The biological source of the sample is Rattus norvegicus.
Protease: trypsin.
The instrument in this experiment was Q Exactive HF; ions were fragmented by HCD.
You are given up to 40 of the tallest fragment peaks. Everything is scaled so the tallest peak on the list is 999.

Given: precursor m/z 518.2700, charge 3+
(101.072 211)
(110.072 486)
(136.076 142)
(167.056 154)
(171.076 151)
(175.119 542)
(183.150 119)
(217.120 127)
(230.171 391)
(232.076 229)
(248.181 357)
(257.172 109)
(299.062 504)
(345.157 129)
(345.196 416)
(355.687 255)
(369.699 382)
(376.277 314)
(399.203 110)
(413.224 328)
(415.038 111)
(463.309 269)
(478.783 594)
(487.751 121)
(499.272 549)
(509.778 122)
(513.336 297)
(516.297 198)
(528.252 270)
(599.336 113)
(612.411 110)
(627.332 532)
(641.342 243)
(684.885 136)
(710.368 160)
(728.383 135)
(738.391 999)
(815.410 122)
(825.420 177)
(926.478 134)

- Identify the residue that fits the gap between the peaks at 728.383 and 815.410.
  Observed difference: 87.027. Matching residue: serine (S). Residue mass: 87.032.

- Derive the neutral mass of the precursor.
  First m/z − 1.00728, then × 3: 1551.788 Da.

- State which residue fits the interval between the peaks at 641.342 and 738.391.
  Here the gap is 97.049, a match for proline (P) with its residue mass of 97.053.

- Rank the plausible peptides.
  [TMT6plex]-DPGQTSPLDTHR
Probability: 99%
Other contenders: none in contention

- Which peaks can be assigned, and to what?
  738.391  y6
499.272  b3
175.119  y1
627.332  b4
110.072  Imm-H
345.196  b1
230.171  whole tag
369.699  y6++
413.224  y3
528.252  y4
641.342  y5
101.072  Imm-Q
825.420  y7
710.368  b5-H2O
728.383  b5
926.478  y8
815.410  b6
599.336  a4